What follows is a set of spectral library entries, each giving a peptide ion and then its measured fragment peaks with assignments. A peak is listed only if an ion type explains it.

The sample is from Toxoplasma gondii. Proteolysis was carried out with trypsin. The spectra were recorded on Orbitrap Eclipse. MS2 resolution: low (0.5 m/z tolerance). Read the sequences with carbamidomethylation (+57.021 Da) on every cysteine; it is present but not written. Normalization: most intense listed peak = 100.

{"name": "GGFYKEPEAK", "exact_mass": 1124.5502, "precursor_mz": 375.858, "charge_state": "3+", "Mz": [120.29, 129.21, 136.25, 147.27, 201.22, 218.23, 222.68, 329.30, 347.28, 351.38, 423.88, 432.92, 444.36, 445.34, 555.37, 573.37, 701.45], "abundance": [100, 65, 39, 17, 8, 26, 5, 10, 5, 5, 4, 7, 30, 8, 19, 10, 9], "label": ["immonium F", "y1-H2O", "immonium Y", "y1", "y2-NH3", "y2", "y4^2", "y3-H2O", "y3", "y6^2", "y7-H2O^2", "y7^2", "y4", "y4 M+1", "y5-H2O", "y5", "y6"]}
Reliability: 0.99